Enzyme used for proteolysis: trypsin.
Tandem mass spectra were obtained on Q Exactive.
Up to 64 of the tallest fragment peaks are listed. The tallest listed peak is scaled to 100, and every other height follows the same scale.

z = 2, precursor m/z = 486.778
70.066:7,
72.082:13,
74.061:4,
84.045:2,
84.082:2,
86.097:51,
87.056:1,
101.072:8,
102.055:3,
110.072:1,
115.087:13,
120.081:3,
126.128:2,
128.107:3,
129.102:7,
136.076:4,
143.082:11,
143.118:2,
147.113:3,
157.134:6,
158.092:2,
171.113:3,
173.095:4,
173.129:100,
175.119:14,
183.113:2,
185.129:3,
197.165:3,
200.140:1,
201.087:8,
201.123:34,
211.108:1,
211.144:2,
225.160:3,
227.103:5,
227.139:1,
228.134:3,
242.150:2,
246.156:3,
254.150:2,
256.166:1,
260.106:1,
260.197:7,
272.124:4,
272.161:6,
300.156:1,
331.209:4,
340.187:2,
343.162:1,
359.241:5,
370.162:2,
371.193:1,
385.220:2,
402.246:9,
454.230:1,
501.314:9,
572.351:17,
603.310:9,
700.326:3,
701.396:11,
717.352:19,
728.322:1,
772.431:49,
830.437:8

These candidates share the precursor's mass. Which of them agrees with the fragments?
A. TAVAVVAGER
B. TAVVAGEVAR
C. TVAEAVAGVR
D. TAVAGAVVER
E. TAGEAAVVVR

Chosen: C (TVAEAVAGVR). Matched b and y ions by option: 4 for A, 5 for B, 9 for C, 4 for D and 2 for E.

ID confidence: 95%
Peak annotations: 72.082 immonium V | 74.061 a1+ | 84.045 immonium E-H2O | 102.055 immonium E | 143.118 int VA-CO | 158.092 y1-NH3+ | 171.113 int VA | 173.129 a2+ | 175.119 y1+ | 183.113 b2-H2O+ | 201.087 int AE | 201.123 b2+ | 228.134 int VAG | 242.150 int AVA | 254.150 b3-H2O+ | 272.124 int AEA | 272.161 b3+ | 300.156 int VAE | 331.209 y3+ | 371.193 int VAEA | 385.220 y4-NH3+ | 402.246 y4+ | 454.230 b5-H2O+ | 501.314 y5+ | 572.351 y6+ | 701.396 y7+ | 772.431 y8+